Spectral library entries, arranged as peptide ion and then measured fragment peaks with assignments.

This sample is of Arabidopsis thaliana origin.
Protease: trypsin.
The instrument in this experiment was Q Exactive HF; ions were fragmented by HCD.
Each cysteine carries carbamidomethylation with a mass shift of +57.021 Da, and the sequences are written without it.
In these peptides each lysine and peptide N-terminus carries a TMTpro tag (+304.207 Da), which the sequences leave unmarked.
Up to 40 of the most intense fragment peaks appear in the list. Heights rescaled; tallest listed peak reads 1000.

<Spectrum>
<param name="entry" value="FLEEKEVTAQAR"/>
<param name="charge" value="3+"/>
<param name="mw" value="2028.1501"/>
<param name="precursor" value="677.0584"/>
<productMz>102.056 110.072 120.081 136.076 158.093 175.119 227.103 230.171 232.177 305.214 388.288 418.299 424.288 451.320 452.281 468.278 508.342 517.368 522.358 534.359 546.297 565.368 588.406 628.382 645.364 692.902 694.410 728.392 772.387 774.406 935.015 935.517 937.524 1708.893 1710.897 1712.909 1714.908 1716.919 1718.923 1720.926</productMz>
<intensity>216 154 160 339 162 644 150 953 272 682 323 222 151 1000 357 469 273 158 163 151 187 163 199 155 361 192 171 149 206 175 250 436 729 295 221 221 223 330 541 491</intensity>
<ann>"Imm-E" "" "Imm-F" "" "y1-NH3" "y1" "" "" "" "tag ion" "" "" "a1" "" "b1" "" "" "" "" "" "y5" "b2" "" "b5^2+" "y6" "b6^2+" "b3" "" "" "y7" "" "" "" "" "" "" "" "" "" ""</ann>
</Spectrum>
Confidence: very strong, 99%

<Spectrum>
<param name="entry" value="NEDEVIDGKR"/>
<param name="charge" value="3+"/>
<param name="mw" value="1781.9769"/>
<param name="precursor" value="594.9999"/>
<productMz>102.055 136.076 158.093 175.119 199.108 230.171 232.177 288.203 305.214 332.145 332.725 388.288 419.258 444.257 451.320 496.315 507.317 508.341 509.323 560.836 663.326 664.442 745.418 746.366 792.368 805.926 812.430 812.933 813.432 813.936 814.437 891.439 1031.503 1032.512 1034.523 1119.553 1468.773 1470.783 1472.790 1474.789</productMz>
<intensity>156 203 171 1000 150 524 137 210 251 225 952 169 391 988 451 143 162 190 356 251 336 299 176 315 387 211 225 295 368 690 839 210 136 136 138 202 193 295 345 317</intensity>
<ann>"Imm-E" "" "y1-NH3" "y1" "" "" "" "" "tag ion" "" "y3^2+" "" "b1" "" "" "y6^2+" "" "" "" "y7^2+" "b3" "y3" "" "" "b4" "" "" "" "" "" "" "b5" "" "" "" "b7" "" "" "" ""</ann>
</Spectrum>
Confidence: very strong, 99%

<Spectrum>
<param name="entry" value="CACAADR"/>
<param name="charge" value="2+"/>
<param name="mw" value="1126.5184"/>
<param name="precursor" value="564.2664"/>
<productMz>112.087 116.071 143.082 158.092 171.077 171.113 175.119 188.103 216.098 229.167 230.170 232.177 255.109 273.119 303.112 303.155 304.211 305.214 336.200 351.221 388.288 450.317 451.320 465.245 502.330 536.283 663.287 696.313 700.431 701.435 767.358 898.381 952.397 953.420 955.406 967.415 969.421 971.425 972.430 973.429</productMz>
<intensity>95 73 84 133 89 84 1000 174 323 109 658 130 86 134 74 77 84 398 99 78 323 126 462 125 88 102 92 119 89 119 85 85 82 93 91 426 610 450 500 615</intensity>
<ann>"Imm-R-NH3" "" "" "y1-NH3" "" "" "y1" "" "" "" "" "" "" "y2-NH3" "internal-ACA" "" "" "tag ion" "" "" "" "" "" "b1" "" "b2" "y6" "b3" "" "" "b4" "" "" "b6" "" "" "" "" "" ""</ann>
</Spectrum>
Confidence: very strong, 98%

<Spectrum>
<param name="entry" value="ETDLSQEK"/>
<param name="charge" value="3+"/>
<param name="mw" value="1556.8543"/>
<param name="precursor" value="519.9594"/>
<productMz>101.071 102.055 105.066 110.072 120.081 155.082 173.092 175.119 199.072 216.098 230.170 233.129 241.082 281.679 305.214 338.146 345.709 376.251 388.289 404.283 406.263 434.257 451.320 505.330 517.296 535.305 562.349 580.363 591.326 606.343 633.390 649.329 650.332 677.379 691.395 704.410 709.408 763.417 776.445 832.440</productMz>
<intensity>164 163 74 131 73 91 60 80 59 81 184 62 81 55 181 60 72 90 61 116 62 196 742 86 54 192 80 399 119 259 65 57 1000 371 135 64 61 144 62 84</intensity>
<ann>"Imm-Q" "Imm-E" "" "" "" "" "" "" "" "internal-SQ" "" "" "" "y2-H2O^2+" "tag ion" "" "y3-H2O^2+" "" "" "" "a1" "b1" "y1" "" "b2-H2O" "b2" "y2-H2O" "y2" "" "" "" "" "b3" "" "y3-NH3" "" "" "b4" "" "b5-H2O"</ann>
</Spectrum>
Confidence: very strong, 99%